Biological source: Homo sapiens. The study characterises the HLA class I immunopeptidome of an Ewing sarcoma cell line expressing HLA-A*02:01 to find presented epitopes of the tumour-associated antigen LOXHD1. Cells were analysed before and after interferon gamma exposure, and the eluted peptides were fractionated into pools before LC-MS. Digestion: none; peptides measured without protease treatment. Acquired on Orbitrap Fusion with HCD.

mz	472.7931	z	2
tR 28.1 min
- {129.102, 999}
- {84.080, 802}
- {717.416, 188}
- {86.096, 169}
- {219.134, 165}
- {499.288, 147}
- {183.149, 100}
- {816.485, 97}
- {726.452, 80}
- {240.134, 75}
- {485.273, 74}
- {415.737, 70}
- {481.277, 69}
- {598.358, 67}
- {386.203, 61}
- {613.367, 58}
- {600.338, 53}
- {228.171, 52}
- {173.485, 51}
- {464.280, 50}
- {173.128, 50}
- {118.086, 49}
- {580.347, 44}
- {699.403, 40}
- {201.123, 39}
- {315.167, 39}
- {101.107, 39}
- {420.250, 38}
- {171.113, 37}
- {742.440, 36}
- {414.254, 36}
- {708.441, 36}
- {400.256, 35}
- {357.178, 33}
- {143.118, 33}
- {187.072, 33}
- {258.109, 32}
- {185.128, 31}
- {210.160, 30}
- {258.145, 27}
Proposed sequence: KVAGEKITV
P(correct): 0.95
Could also be: none close
Monoisotopic mass: 943.5702 Da
Mass error: +1.5 ppm
Matched intensity: 52%
Bonds covered: 6 of 8
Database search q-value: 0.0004
From protein: Complement component 1 Q subcomponent-binding protein, mitochondrial (C1QBP, Q07021)
Organism: Homo sapiens
Observed mass: 943.572 Da
Residues whose order the peaks leave open: A3-E5
What each peak is:
immonium K-NH3: 84.080
immonium L/I: 86.096
a1: 101.107
y1: 118.086
y2-H2O: 201.123
b2-H2O: 210.160
y2: 219.134
b2: 228.171
internal AGE: 258.109
internal GEK: 315.167
internal VAGE: 357.178
internal AGEK: 386.203
b8++: 414.254
precursor-NH3++: 464.280
b5: 485.273
b6: 613.367
y7-H2O: 699.403
b7-H2O: 708.441
y7: 717.416
b7: 726.452
y8: 816.485